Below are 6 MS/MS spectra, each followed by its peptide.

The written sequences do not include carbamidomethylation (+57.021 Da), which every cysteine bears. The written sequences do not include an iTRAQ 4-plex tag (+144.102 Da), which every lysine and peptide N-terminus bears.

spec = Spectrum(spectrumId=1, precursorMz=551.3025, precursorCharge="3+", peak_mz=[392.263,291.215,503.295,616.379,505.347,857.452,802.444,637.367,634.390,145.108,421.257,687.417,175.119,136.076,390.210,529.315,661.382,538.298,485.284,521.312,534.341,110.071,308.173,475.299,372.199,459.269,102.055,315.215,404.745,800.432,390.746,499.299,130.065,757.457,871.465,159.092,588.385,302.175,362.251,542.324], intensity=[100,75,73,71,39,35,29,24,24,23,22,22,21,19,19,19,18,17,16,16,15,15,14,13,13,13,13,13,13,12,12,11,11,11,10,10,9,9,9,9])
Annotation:
291.215  y1
392.263  y2
505.347  y3
634.390  y4
390.210  b3
503.295  b4
616.379  b5
687.417  b6
802.444  b7
372.199  b3-H2O
485.284  b4-H2O
871.465  b8-H2O
475.299  a4
588.385  a5
102.055  E immonium
145.108  whole tag
Match: SGTLLADSEEITK
Conf.: firm
Elemental formula: C65[13C]6H122N16[15N]2O26
Calculated monoisotopic mass: 1650.8920 Da
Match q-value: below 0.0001
Protein's organism: Mus musculus
Order not fixed by the main ion series: S1-T3, S8-E9

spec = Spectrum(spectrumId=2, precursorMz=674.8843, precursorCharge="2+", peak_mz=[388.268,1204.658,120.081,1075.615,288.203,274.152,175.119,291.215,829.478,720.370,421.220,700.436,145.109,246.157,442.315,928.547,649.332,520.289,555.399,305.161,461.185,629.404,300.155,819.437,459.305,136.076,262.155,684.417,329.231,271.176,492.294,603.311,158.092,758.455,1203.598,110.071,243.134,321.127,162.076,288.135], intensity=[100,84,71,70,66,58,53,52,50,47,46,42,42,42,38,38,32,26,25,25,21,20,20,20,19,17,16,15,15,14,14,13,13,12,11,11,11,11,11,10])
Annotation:
175.119  y1
288.203  y2
629.404  y5
700.436  y6
829.478  y7
928.547  y8
1075.615  y9
274.152  b1
421.220  b2
520.289  b3
649.332  b4
720.370  b5
819.437  b6
158.092  y1-NH3
271.176  y2-NH3
246.157  a1
492.294  a3
243.134  int(LE)
300.155  int(VEA)
120.081  F immonium
145.109  whole tag
Match: EFVEAVLELR
Conf.: firm
Elemental formula: C59[13C]3H101N14[15N]O18
Calculated monoisotopic mass: 1347.7520 Da
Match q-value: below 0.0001
Protein's organism: Mus musculus
Order not fixed by the main ion series: L7-E8

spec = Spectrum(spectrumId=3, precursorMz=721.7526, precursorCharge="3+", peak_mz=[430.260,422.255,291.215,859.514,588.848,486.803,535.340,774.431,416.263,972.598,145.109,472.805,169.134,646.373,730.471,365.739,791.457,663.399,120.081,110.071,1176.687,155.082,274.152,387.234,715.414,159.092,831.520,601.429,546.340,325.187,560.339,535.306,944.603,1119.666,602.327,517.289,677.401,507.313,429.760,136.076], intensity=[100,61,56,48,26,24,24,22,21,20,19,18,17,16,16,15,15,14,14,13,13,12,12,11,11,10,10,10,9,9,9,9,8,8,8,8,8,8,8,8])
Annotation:
291.215  y1
422.255  y2
535.340  y3
663.399  y4
791.457  y5
601.429  b3
730.471  b4
365.739  b4++
859.514  b5
430.260  b5++
972.598  b6
486.803  b6++
1119.666  b7
560.339  b7++
1176.687  b8
588.848  b8++
646.373  y4-NH3
774.431  y5-NH3
831.520  a5
944.603  a6
155.082  int(GP)
325.187  int(PVQ)
602.327  int(AKEE)
120.081  F immonium
145.109  whole tag
Match: IAKEEIFGPVQQIMK
Conf.: good
Elemental formula: C91[13C]9H167N22[15N]3O25S
Calculated monoisotopic mass: 2162.2499 Da
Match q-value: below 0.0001
Order not fixed by the main ion series: I1-K3, P9-V10

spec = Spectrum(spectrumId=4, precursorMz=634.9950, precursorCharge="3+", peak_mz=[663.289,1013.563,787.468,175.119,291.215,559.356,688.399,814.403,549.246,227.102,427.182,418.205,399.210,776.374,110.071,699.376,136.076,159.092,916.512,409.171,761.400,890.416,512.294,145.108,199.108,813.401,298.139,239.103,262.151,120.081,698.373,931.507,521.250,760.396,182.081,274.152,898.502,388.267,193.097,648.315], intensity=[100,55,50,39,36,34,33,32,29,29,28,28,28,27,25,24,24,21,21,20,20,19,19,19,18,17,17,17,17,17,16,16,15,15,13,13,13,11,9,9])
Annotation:
175.119  y1
559.356  y5
688.399  y6
787.468  y7
916.512  y8
1013.563  y9
274.152  b1
418.205  b3
549.246  b4
663.289  b5
776.374  b6
890.416  b7
898.502  y8-H2O
521.250  a4
199.108  int(PE-CO)
227.102  int(PE)
145.108  whole tag
Match: ESGMNLNPEVEGTLIR
Conf.: firm
Elemental formula: C77[13C]3H135N22[15N]O28S
Calculated monoisotopic mass: 1901.9639 Da
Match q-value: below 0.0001
Protein's organism: Mus musculus
Order not fixed by the main ion series: S2-G3, G12-I15

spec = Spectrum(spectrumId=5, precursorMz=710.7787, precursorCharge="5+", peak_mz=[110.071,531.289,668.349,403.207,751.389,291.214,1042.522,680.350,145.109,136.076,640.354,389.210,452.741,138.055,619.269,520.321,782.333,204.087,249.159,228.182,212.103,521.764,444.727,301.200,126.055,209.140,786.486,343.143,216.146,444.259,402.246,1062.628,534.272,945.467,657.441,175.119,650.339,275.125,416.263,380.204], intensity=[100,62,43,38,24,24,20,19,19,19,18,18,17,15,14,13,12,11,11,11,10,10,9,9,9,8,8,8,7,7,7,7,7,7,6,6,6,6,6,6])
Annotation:
291.214  y1
520.321  y3
680.350  y4
751.389  y5
444.727  y6++
945.467  y7
1042.522  y8
521.764  y8++
216.146  b1
416.263  b3
531.289  b4
668.349  b5
403.207  b6++
452.741  b7++
534.272  b8++
402.246  y2-NH3
650.339  b5-H2O
640.354  a5
212.103  int(PN)
275.125  int(HH)
343.143  int(PNM)
110.071  H immonium
136.076  Y immonium
145.109  whole tag
Match: ALSDHHVYLEGTLLKPNMVTPGHACTQK
Conf.: firm
Elemental formula: C148[13C]9H253N42[15N]3O44S2
Calculated monoisotopic mass: 3548.8597 Da
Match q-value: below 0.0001
Order not fixed by the main ion series: L2-S3, L9-T20, T26-Q27

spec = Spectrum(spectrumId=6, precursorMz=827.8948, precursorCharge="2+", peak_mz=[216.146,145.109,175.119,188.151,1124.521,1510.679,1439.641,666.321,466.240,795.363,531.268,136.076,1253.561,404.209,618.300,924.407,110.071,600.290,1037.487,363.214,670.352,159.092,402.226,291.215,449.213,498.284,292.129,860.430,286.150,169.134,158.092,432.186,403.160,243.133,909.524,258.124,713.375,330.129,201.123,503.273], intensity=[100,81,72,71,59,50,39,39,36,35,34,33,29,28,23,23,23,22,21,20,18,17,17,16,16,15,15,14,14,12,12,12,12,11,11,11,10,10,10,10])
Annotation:
175.119  y1
466.240  y3
666.321  y5
795.363  y6
924.407  y7
1037.487  y8
1124.521  y9
1253.561  y10
1439.641  y11
216.146  b1
402.226  b2
531.268  b3
618.300  b4
860.430  b6
158.092  y1-NH3
286.150  y2-NH3
449.213  y3-NH3
600.290  b4-H2O
713.375  b5-H2O
188.151  a1
503.273  a3
201.123  int(SL)
243.133  int(LE)
292.129  int(YQ)
330.129  int(EEA)
403.160  int(WES)
136.076  Y immonium
159.092  W immonium
145.109  whole tag
Match: AWESLEEAEYQR
Conf.: firm
Elemental formula: C70[13C]3H107N18[15N]O25
Calculated monoisotopic mass: 1653.7757 Da
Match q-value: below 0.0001
Protein's organism: Mus musculus
Order not fixed by the main ion series: A8-E9, Y10-Q11

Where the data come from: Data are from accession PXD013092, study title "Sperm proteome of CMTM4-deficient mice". The sample was taken from Mus musculus. Sample details: material: sperm; itraq mix: Cmtm4 knockout and wild type. Proteins were subjected to digestion with trypsin. Measured on Q Exactive.